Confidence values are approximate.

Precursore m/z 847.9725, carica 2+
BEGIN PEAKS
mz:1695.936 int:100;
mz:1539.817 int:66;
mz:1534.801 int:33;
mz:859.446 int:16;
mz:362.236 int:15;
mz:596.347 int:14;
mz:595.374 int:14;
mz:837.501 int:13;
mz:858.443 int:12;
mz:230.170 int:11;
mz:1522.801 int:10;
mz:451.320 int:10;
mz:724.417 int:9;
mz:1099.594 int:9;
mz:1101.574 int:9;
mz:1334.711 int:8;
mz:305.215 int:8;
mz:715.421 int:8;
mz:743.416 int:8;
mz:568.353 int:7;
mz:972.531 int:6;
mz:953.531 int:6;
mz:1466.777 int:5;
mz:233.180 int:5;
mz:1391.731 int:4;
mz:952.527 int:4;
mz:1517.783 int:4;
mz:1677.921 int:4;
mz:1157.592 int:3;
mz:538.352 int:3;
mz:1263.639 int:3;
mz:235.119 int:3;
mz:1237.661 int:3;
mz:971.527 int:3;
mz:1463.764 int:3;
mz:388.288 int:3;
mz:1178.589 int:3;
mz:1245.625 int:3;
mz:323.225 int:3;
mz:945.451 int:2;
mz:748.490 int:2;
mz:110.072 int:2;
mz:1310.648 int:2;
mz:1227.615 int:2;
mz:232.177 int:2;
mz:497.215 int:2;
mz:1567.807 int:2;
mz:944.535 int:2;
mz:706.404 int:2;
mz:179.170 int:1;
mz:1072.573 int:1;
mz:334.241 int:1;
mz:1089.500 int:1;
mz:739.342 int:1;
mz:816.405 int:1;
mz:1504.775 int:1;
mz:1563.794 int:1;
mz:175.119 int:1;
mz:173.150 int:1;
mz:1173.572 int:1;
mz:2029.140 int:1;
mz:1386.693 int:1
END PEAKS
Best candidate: [+304.2071]-GPHFDIEGSK[+304.2071] (confidence 0.99)
PTMs: a TMTpro tag on the N-terminus and a TMTpro tag on K10
Mass error: +1.2 ppm
Intensity explained: 30%
Bonds covered: 8 of 9
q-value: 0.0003
From protein: LOW QUALITY PROTEIN: neuroblast differentiation-associated protein AHNAK-like (LOC103063636, A0A9F5N5L0)
Protein's organism: Python bivittatus
Order taken from the database: P2-H3
Peaks accounted for: {"Imm-H": 110.07, "intact tag": 305.22, "a1": 334.24, "b1": 362.24, "y1": 451.32, "internal PHFD": 497.22, "y2": 538.35, "a3": 568.35, "y3": 595.37, "b3": 596.35, "y4-H2O": 706.40, "a4": 715.42, "y4": 724.42, "internal PHFDIE": 739.34, "b4": 743.42, "y5": 837.50, "b5": 858.44, "y6": 952.53, "b6": 971.53, "y7": 1099.59, "b8": 1157.59}

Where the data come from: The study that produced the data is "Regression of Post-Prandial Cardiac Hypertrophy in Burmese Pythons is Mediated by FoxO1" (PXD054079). Sample from Python bivittatus. Sample details: material: heart ventricle tissue; mixed: pooled feeding timepoints (TMT multiplex). The peptides come from proteins digested with trypsin. Run on Q Exactive HF-X. Charge deconvolution was applied to those fragments whose charge was readable.